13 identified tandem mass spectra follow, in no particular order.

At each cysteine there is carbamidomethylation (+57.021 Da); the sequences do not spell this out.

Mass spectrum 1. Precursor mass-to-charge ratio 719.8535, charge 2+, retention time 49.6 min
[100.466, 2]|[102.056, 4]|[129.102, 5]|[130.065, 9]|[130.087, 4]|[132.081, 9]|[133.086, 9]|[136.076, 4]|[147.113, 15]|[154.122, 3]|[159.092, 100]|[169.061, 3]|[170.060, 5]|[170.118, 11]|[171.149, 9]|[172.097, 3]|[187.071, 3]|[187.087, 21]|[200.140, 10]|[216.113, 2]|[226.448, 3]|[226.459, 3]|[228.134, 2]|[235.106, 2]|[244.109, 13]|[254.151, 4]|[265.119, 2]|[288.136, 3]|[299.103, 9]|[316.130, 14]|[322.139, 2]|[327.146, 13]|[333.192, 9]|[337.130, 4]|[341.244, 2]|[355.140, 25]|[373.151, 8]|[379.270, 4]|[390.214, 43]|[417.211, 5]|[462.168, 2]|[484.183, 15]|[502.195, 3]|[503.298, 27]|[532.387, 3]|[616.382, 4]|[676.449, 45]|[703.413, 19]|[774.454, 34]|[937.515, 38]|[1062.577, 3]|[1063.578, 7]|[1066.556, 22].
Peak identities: imm. W at 159.092, y3 at 390.214, y8 at 937.515, y7 at 774.454, y4 at 503.298, b3-H2O at 355.140, y9 at 1066.556, y6 at 703.413, b4-H2O at 484.183, y1 at 147.113, int WE at 316.130, int GW at 244.109, y2 at 333.192, b3 at 373.151, y1-H2O at 129.102, a1 at 102.056, y1-NH3 at 130.087, y5 at 616.382, imm. Y at 136.076, b4 at 502.195, b2-H2O at 169.061, int WE-CO at 288.136, b2 at 187.071, int GW-CO at 216.113, int YAS at 322.139, int YA at 235.106
Shortlist:
1. EGWEYASLIGWK | 99%
Bond coverage: 10 of 11 | Residues the ladder does not order: E1-G2

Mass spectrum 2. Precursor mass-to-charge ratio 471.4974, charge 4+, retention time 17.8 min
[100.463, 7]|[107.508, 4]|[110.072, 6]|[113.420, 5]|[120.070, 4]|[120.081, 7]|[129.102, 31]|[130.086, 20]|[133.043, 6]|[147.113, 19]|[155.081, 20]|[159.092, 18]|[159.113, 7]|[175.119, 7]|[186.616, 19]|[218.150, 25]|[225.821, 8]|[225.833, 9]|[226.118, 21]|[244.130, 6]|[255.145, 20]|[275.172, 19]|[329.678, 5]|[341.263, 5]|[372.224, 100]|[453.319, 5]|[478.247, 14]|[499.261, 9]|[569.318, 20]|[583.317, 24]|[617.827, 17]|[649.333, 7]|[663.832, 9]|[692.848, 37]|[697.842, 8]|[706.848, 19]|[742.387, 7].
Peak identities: y4 at 372.224, y1-H2O at 129.102, y2 at 218.150, b9 2+ at 583.317, int PGA at 226.118, y1-NH3 at 130.086, int PG at 155.081, y1 at 147.113, y3 at 275.172, y4 2+ at 186.616, b11 2+ at 706.848, imm. W at 159.092, b7 2+ at 478.247, b4 at 499.261, b11-H2O 2+ at 697.842, imm. C(cam) at 133.043
Shortlist:
1. IRDNWNRPICSVPGAK | 99%
Bond coverage: 8 of 15 | Residues the ladder does not order: I1-N4, W5-R7, P8-I9, C10-S11

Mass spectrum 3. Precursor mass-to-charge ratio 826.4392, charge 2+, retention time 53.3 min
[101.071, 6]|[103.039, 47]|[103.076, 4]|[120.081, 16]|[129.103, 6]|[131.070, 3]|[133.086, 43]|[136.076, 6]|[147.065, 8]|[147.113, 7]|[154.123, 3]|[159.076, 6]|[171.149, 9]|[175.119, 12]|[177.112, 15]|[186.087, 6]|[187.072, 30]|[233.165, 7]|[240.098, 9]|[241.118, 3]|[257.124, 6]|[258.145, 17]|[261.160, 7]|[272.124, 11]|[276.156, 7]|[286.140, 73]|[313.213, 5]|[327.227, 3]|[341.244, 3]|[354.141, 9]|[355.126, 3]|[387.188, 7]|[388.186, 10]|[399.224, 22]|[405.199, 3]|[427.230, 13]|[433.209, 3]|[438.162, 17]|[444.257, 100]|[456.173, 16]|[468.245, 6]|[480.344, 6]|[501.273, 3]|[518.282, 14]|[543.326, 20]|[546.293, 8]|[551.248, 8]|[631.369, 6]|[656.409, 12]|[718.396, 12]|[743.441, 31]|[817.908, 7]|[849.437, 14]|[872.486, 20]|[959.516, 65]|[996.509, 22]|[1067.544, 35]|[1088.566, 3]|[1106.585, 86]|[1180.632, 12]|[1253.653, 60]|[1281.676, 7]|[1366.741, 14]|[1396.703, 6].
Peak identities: y4 at 444.257, y10 at 1106.585, b3 at 286.140, y9 at 959.516, y11 at 1253.653, y7 at 743.441, b2 at 187.072, b4 at 399.224, y5 at 543.326, y8 at 872.486, a3 at 258.145, imm. F at 120.081, y12 at 1366.741, y4-NH3 at 427.230, y6 at 656.409, y1 at 175.119, b5 at 546.293, int LF at 261.160, int LF-CO at 233.165, a2 at 159.076, y10-H2O at 1088.566
Shortlist:
1. DAVLFFSESLVPTAR | 99%
Bond coverage: 11 of 14 | Residues the ladder does not order: D1-A2, P12-A14

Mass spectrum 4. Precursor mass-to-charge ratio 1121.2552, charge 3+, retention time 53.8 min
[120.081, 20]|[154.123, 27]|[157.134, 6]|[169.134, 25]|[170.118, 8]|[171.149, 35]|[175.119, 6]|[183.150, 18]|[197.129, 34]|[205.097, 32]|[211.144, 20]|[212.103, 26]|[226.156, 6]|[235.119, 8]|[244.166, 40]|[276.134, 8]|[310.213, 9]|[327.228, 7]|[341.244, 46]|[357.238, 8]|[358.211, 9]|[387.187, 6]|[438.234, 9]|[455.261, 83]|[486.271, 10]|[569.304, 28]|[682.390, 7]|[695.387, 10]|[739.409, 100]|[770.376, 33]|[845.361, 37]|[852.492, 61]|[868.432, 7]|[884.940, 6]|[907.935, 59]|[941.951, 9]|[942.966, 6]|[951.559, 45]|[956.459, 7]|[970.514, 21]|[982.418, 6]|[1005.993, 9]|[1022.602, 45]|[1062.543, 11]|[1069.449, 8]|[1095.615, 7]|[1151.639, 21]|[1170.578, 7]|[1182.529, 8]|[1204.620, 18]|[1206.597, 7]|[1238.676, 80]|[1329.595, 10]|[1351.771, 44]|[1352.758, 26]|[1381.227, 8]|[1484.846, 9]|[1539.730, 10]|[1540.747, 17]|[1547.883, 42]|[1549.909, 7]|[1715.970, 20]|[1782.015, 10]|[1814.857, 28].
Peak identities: y7 at 739.409, y4 at 455.261, y12 at 1238.676, y8 at 852.492, b16 2+ at 907.935, y9 at 951.559, y10 at 1022.602, y13 at 1351.771, y15 at 1547.883, y2 at 244.166, int PV at 197.129, b2 at 205.097, y5 at 569.304, b16 at 1814.857, int NP at 212.103, int PV-CO at 169.134, b9 at 970.514, y11 at 1151.639, int PL at 211.144, imm. F at 120.081, b11 at 1204.620, int PL-CO at 183.150, b19 2+ at 1062.543, b5 at 486.271, int PLFLSH at 695.387, y3 at 358.211, int PVL at 310.213, y4-NH3 at 438.234, b18 2+ at 1005.993, b3 at 276.134, int HP at 235.119, y6 at 682.390, b17 2+ at 956.459, b21 2+ at 1170.578, int SEAV at 387.187, y2-H2O at 226.156
Shortlist:
1. FGAPLFLSHPHFYNADPVLSEAVLGLNPNPK | 99%
Bond coverage: 19 of 30 | Residues the ladder does not order: F1-G2, P4-L5, F6-H9, P10-H11, F12-D16, P30-K31

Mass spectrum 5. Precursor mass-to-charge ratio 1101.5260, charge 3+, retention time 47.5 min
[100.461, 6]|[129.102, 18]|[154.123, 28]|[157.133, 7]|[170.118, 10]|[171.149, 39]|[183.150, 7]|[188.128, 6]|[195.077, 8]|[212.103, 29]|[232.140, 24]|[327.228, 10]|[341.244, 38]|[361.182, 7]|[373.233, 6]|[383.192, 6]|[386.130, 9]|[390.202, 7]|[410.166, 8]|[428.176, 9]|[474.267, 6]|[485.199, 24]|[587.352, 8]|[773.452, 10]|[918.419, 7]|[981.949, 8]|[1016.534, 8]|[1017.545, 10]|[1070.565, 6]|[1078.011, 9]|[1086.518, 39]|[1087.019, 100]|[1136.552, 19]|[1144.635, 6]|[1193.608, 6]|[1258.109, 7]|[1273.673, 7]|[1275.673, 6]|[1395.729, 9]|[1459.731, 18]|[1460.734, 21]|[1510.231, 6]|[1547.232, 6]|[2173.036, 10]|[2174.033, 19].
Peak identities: y19 2+ at 1086.518, b2 at 212.103, y2 at 232.140, y7 at 773.452, y9 isotope at 1017.545, b4 at 428.176, y19-NH3 2+ at 1078.011, y5 at 587.352, y9 at 1016.534, b2-NH3 at 195.077, b4-H2O at 410.166, y3 at 361.182, int FEL at 390.202, y11 at 1273.673, y10 at 1144.635, int PLGD at 383.192, y4 at 474.267
Shortlist:
1. NPSENTFELVPLGDEEEEEKNESVLLEGR | 90%
Bond coverage: 11 of 28 | Residues the ladder does not order: N1-P2, S3-E4, N5-V10, P11-E18, N21-E22, S23-V24, G28-R29

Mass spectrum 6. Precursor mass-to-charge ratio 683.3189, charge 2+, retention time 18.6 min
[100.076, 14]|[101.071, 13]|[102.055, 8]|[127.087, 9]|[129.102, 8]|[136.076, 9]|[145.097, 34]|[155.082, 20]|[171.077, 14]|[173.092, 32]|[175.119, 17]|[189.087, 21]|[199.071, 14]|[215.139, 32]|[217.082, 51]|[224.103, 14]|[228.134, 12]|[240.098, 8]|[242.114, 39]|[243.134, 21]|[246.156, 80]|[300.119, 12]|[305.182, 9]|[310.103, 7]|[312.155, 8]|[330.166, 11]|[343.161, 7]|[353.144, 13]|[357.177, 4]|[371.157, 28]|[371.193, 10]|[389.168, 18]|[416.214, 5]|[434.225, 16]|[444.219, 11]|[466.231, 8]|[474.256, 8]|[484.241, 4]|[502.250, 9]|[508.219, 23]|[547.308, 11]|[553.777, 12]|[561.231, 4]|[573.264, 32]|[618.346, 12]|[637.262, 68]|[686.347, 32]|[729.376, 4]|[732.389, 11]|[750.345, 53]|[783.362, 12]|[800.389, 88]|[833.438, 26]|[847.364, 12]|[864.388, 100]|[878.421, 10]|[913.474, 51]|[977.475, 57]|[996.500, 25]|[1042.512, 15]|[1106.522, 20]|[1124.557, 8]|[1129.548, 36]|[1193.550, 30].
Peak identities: y7 at 864.388, y7-CH4SO at 800.389, y2 at 246.156, y5 at 637.262, y8 at 977.475, y6 at 750.345, y8-CH4SO at 913.474, int SE at 217.082, b3-H2O at 242.114, y10-CH4SO at 1129.548, a2 at 145.097, y6-CH4SO at 686.347, b2 at 173.092, int EL-CO at 215.139, y5-CH4SO at 573.264, y10 at 1193.550, b4-H2O at 371.157, y4 at 508.219, int EL at 243.134, int TS at 189.087, b2-H2O at 155.082, y9 at 1106.522, b4 at 389.168, y1 at 175.119, y9-CH4SO at 1042.512, int SE-H2O at 199.071, int TS-H2O at 171.077, int LN at 228.134, y7-NH3 at 847.364, y4-CH4SO at 444.219, int SEL at 330.166, b5 at 502.250, imm. E at 102.055, a5 at 474.256, int SEL-H2O at 312.155, b7 at 729.376, int ELN at 357.177, b5-H2O at 484.241
Shortlist:
1. ATSELNLEM(ox)DAR | 99%
Bond coverage: 9 of 11 | Residues the ladder does not order: A1-T2, M9-D10

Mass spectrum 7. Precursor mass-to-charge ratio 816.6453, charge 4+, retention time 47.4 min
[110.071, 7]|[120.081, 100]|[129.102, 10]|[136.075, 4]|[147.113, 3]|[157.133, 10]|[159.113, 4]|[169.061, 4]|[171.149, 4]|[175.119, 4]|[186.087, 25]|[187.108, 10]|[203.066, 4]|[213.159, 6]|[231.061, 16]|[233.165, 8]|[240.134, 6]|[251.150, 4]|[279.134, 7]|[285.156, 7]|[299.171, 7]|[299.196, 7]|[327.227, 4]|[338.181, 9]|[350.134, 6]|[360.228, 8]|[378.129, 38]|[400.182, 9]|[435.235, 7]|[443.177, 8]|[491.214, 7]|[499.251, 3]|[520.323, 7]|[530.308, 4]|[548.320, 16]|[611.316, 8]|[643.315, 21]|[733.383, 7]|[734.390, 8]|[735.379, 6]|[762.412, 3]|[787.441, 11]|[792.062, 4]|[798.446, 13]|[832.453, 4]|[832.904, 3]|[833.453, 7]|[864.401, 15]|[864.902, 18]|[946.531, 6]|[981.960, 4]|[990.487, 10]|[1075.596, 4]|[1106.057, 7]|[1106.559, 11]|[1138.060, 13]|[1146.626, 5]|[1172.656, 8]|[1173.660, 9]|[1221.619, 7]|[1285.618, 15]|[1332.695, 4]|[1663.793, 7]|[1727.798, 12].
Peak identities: imm. F at 120.081, b3 at 378.129, int GQ at 186.087, y10 2+ at 643.315, y14 2+ isotope at 864.902, b2 at 231.061, int PLSHL at 548.320, y10 at 1285.618, y14 2+ at 864.401, y19 2+ at 1138.060, y14 at 1727.798, y19-CH4SO 2+ isotope at 1106.559, y1-H2O at 129.102, int LSH at 338.181, int GQVD at 400.182, y10-CH4SO 2+ at 611.316, int PTED at 443.177, int PLSH at 435.235, imm. H at 110.071, b4 at 491.214, y19-CH4SO 2+ at 1106.057, y10-CH4SO at 1221.619, y14-CH4SO at 1663.793, int GQV at 285.156, int LGQ at 299.171, a3 at 350.134, y20 3+ at 792.062, imm. Y at 136.075, int HL at 251.150, a2 at 203.066, y1 at 147.113
Shortlist:
1. DDFLGQVDVPLSHLPTEDPTM(ox)ERPYTFK | 90%
Bond coverage: 8 of 27 | Residues the ladder does not order: G5-D8, P10-L14, P15-D18, P19-F27

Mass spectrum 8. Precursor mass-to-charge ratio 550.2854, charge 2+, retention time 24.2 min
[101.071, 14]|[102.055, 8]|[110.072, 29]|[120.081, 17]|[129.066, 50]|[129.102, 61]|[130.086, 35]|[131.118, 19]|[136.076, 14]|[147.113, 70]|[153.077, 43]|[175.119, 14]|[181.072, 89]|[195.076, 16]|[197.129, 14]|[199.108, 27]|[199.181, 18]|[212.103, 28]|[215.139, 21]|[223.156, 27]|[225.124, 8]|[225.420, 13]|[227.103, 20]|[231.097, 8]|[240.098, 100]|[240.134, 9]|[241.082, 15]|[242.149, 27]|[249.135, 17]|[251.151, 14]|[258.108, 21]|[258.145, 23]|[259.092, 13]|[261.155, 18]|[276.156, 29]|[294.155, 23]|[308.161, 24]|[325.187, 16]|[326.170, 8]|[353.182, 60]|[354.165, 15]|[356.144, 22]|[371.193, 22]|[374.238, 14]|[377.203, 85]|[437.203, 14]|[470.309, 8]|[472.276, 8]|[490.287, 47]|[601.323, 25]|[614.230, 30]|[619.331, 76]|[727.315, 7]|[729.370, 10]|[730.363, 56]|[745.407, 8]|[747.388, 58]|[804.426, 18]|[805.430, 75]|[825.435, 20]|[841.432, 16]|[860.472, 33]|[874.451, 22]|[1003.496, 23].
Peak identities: b2 at 240.098, y3 at 377.203, y5 at 619.331, y1 at 147.113, y1-H2O at 129.102, b3 at 353.182, y6 at 747.388, y6-NH3 at 730.363, y4 at 490.287, y1-NH3 at 130.086, y7 at 860.472, y2 at 276.156, a2 at 212.103, int QL at 242.149, y5-H2O at 601.323, y2-H2O at 258.145, int LQE at 371.193, int QE at 258.108, int IT at 215.139, a3 at 325.187, imm. Q at 101.071, int IT-H2O at 197.129, imm. E at 102.055, int TE at 231.097, y4-H2O at 472.276
Shortlist:
1. (pyro)-QQLQEITEK | 99%
Bond coverage: 7 of 8 | Residues the ladder does not order: Q1-Q2

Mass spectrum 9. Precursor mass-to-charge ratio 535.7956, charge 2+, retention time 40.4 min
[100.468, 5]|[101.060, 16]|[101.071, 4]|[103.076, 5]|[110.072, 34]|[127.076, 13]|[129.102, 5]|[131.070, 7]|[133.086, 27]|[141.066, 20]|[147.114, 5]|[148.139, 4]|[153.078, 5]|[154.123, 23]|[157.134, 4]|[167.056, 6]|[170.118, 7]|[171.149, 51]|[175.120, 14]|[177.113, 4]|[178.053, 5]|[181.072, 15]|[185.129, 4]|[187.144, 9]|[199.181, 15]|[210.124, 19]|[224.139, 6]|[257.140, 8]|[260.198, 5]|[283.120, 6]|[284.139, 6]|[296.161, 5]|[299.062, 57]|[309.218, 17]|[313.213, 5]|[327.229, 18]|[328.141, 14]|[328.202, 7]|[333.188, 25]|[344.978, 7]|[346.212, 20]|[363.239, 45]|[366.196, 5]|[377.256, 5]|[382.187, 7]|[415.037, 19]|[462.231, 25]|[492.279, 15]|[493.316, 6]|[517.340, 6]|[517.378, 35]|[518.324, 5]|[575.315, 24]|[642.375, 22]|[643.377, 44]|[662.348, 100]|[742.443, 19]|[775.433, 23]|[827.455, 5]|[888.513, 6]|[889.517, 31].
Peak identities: y6 at 662.348, y4 at 462.231, y3 at 333.188, y5 at 575.315, y7 at 775.433, y1 at 175.120, y8 at 888.513, b3 at 296.161, imm. Q at 101.071
Shortlist:
1. (pyro)-QALLSLEGTR | 99%
Bond coverage: 7 of 9 | Residues the ladder does not order: Q1-A2, G8-T9

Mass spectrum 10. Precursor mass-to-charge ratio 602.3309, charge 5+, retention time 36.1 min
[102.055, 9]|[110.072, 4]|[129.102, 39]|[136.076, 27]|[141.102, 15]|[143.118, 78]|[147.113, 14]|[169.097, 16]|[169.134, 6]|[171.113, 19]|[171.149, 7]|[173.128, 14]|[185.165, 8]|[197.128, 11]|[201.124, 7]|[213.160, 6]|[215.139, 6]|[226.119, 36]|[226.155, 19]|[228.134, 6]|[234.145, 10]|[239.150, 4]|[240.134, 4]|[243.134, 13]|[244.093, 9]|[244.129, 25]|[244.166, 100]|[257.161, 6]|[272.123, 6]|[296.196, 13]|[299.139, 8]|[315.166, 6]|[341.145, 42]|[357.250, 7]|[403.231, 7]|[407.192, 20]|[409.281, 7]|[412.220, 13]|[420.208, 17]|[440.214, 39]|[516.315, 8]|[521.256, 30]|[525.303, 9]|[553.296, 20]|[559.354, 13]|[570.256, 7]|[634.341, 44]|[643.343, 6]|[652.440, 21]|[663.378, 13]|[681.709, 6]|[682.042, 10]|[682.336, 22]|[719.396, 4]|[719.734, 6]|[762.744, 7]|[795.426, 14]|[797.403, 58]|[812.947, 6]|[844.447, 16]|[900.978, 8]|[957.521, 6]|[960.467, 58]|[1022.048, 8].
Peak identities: y2 at 244.166, a2 at 143.118, int PAGD at 341.145, y1-H2O at 129.102, int PAGDV at 440.214, int PAG at 226.119, y6 at 652.440, int PAGDVL at 553.296, y2-H2O at 226.155, b2 at 171.113, y16 2+ at 844.447, y1 at 147.113, int PVV at 296.196, y19 3+ isotope at 682.042, imm. E at 102.055, int AGD at 244.093, y19 2+ at 1022.048, int PVVI at 409.281, y3 at 357.250, y20 3+ isotope at 719.734, int GDV at 272.123, y19 3+ at 681.709, imm. H at 110.072, y20 3+ at 719.396
Shortlist:
1. GLPAGDVLELVQKPHEGPGEM(ox)GKPVVIPK | 90%
Bond coverage: 8 of 28 | Residues the ladder does not order: G1-L2, P3-E9, V11-K13, P14-K23, P24-V26

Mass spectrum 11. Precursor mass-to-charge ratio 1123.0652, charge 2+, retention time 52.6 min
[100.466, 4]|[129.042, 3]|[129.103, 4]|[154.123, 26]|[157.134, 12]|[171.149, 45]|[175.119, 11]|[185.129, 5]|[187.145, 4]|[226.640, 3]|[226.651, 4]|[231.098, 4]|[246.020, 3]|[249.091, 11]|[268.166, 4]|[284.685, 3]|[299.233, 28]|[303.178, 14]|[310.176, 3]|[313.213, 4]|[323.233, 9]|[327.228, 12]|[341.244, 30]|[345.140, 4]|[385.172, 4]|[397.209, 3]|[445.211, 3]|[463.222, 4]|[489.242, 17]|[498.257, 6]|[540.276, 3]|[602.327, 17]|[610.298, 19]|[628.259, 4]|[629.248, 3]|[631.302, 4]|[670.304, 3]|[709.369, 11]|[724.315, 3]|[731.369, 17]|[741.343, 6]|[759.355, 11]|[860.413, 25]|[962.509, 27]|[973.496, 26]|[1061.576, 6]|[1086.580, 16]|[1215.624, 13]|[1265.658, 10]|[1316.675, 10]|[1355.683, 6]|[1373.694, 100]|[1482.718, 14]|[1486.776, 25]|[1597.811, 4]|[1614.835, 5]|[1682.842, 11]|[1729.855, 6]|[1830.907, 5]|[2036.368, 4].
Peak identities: y12 at 1373.694, y8 at 973.496, y7 at 860.413, y13 at 1486.776, y5 at 602.327, y6 at 731.369, y4 at 489.242, y9 at 1086.580, y2 at 303.178, y10 at 1215.624, a2 at 157.134, y1 at 175.119, b7 at 759.355, y11 at 1316.675, b7-H2O at 741.343, b5-H2O at 498.257, y15 at 1729.855, y12-H2O at 1355.683, b2 at 185.129, y14 at 1614.835, y16 at 1830.907, y14-NH3 at 1597.811, int TE at 231.098, int TDQ at 345.140, b3-H2O at 268.166, b4-H2O at 397.209
Shortlist:
1. IATETDQIGTEIIEELGEQR | 99%
Bond coverage: 16 of 19 | Residues the ladder does not order: I1-A2, T3-E4, G17-E18

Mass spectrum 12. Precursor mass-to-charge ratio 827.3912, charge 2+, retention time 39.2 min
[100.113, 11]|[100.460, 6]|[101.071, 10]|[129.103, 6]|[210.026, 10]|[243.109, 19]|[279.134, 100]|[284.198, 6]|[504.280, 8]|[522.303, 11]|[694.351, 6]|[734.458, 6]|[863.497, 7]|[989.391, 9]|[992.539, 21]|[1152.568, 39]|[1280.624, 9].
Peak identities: y9 at 1152.568, y8 at 992.539, b3 at 243.109, y4 at 522.303, imm. Q at 101.071, y10 at 1280.624, y7 at 863.497, int LVA at 284.198, y6 at 734.458
Shortlist:
1. GGQMQCEELVAYLR | 99%
Bond coverage: 7 of 13 | Residues the ladder does not order: G1-Q3, L9-V10, A11-R14

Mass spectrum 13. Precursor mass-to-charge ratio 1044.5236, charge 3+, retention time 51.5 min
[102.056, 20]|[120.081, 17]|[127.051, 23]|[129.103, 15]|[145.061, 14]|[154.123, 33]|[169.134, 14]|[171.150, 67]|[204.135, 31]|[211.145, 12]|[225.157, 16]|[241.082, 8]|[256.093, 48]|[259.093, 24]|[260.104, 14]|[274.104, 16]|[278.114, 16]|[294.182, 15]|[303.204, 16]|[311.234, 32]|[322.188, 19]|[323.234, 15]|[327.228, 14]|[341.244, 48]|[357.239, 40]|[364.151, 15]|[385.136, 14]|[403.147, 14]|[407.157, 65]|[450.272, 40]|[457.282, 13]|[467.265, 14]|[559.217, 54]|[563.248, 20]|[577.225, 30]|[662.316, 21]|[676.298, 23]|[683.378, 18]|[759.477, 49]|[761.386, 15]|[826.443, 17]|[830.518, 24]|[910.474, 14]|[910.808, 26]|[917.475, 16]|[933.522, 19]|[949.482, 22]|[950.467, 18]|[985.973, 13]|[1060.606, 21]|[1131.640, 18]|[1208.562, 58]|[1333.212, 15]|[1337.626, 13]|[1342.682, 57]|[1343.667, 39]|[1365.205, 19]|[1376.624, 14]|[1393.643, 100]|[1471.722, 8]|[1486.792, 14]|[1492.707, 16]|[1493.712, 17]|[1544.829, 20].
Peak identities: y7 at 759.477, b3-H2O at 256.093, y4 at 450.272, y2 at 204.135, y8 at 830.518, b2-H2O at 127.051, y10 at 1060.606, imm. E at 102.056, y25 2+ at 1365.205, int PPVFLE at 683.378, y11 at 1131.640, imm. F at 120.081, b3 at 274.104, y3 at 303.204, y1-H2O at 129.103, y25-CH4SO 2+ at 1333.212, int PPV at 294.182, b4-H2O at 385.136, y15 at 1486.792, b4 at 403.147, b2 at 145.061, int PVFL at 457.282
Shortlist:
1. GSEEPPVFLEIHYM(ox)GSPNATEAPLVFVGK | 90%
Bond coverage: 11 of 28 | Residues the ladder does not order: G1-S2, P5-M14, G15-N18, T20-E21, P23-V25, G28-K29

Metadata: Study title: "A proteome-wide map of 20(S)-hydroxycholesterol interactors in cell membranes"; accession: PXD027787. Organism of origin: Mus musculus. The sample: strain: NIH3T3; material: cell lysate; extract: biotinylated 20(S)-hydroxycholesterol probe pulldown. The proteins had been digested by trypsin. Fragmentation method: HCD.